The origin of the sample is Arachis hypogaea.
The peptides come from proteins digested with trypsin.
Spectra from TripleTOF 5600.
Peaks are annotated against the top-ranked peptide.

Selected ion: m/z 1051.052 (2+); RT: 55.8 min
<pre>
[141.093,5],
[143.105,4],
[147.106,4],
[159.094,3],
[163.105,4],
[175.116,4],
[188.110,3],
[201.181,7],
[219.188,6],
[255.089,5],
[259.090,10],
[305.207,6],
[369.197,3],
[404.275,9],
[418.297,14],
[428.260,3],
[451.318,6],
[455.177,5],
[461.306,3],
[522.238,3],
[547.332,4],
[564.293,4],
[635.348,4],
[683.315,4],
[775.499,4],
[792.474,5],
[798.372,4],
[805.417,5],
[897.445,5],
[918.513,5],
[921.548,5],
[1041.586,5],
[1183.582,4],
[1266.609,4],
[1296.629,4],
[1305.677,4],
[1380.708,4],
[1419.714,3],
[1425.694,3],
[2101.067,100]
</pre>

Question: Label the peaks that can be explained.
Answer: 175.116 is y_1 | 564.293 is y_5 | 798.372 is y_7 | 897.445 is y_8 | 1183.582 is y_12 | 1425.694 is y_14 | 418.297 is b_1 | 547.332 is b_2 | 805.417 is b_4 | 918.513 is b_5 | 2101.067 is p

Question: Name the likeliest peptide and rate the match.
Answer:
* [iTRAQ8plex]-IEEELGSAAVYAGANFR: 0.99